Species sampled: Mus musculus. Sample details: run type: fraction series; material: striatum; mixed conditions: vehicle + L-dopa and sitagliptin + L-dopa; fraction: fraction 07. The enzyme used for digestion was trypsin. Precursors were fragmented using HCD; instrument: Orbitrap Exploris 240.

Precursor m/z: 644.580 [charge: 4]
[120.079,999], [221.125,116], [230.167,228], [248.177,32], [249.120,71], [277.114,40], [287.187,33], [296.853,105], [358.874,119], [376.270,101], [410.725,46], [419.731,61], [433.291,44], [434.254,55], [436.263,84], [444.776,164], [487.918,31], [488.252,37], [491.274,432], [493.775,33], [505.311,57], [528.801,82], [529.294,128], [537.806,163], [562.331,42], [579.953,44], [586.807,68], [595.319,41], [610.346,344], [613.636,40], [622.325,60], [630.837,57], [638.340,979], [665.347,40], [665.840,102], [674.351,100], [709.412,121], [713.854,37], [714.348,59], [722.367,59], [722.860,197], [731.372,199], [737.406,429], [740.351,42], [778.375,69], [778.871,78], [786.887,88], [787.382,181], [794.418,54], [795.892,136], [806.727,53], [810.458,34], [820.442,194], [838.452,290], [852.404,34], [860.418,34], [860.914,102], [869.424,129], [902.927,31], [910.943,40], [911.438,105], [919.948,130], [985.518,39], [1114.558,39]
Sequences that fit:
  (tmt)-GFGFVTFENSADADRAREK(tmt)	0.99
Chemical formula: C108[13C]8H177N29[15N]2O35
Intensity explained: 92%
Bond coverage: 15 of 18
Measured neutral mass: 2574.291 Da
Order taken from the database: A13-D14, R15-R17
Ion assignments:
120.079,Imm-F
221.125,internal TF-28
230.167,intact tag
249.120,internal TF
277.114,internal FE
287.187,b1
296.853,y5(3+)
358.874,y7(3+)
376.270,y1
434.254,b2
436.263,y5-17(2+)
444.776,y5(2+)
487.918,y11(3+)
488.252,y11(3+) isotope
491.274,b3
493.775,y6-17(2+)
505.311,y2
528.801,y7-18(2+)
529.294,y7-17(2+)
537.806,y7(2+)
579.953,y13(3+)
586.807,y8-17(2+)
595.319,y8(2+)
610.346,a4
613.636,y14(3+)
622.325,y9-17(2+)
630.837,y9(2+)
638.340,b4
665.347,y10-18(2+)
665.840,y10-17(2+)
674.351,y10(2+)
709.412,a5
722.367,y11-18(2+)
722.860,y11-17(2+)
731.372,y11(2+)
737.406,b5
786.887,y12-18(2+)
787.382,y12-17(2+)
795.892,y12(2+)
810.458,a6
820.442,b6-18
838.452,b6
860.418,y13-18(2+)
860.914,y13-17(2+)
869.424,y13(2+)
910.943,y14-18(2+)
911.438,y14-17(2+)
919.948,y14(2+)
985.518,b7
1114.558,b8